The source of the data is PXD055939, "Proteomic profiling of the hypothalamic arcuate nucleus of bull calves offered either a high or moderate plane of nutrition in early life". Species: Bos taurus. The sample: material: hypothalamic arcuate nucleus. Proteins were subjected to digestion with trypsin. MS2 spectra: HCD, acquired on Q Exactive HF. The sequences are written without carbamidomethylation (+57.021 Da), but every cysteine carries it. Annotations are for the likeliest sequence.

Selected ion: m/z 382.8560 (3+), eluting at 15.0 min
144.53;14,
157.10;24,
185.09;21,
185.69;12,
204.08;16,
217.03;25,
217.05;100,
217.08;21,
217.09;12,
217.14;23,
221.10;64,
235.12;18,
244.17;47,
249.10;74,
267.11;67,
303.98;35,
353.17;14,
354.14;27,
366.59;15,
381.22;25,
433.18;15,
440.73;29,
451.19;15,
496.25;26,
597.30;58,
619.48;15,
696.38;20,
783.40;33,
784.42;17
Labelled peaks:
| m/z | ion |
|---|---|
| 244.17 | y2 |
| 381.22 | y3 |
| 496.25 | y4 |
| 597.30 | y5 |
| 783.40 | y7 |
| 440.73 | y8++ |
| 267.11 | b2 |
| 451.19 | b4 |
| 249.10 | b2-H2O |
| 433.18 | b4-H2O |
| 217.09 | b4-H2O++ |
| 157.10 | int PS-CO |
| 185.09 | int PS |
| 235.12 | int HP |
| 354.14 | int TDH |
Shortlist: {"EHPSVTDHPK": 0.99}
Calculated monoisotopic mass: 1145.5465 Da; Explained intensity: 56%; Bond coverage: 7 of 9; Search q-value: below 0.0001; Source protein: Paralemmin 2 (PALM2, F1N1T3); Location: 341-350; Observed mass: 1145.546 Da; Residues whose order the peaks leave open: E1-H2, P9-K10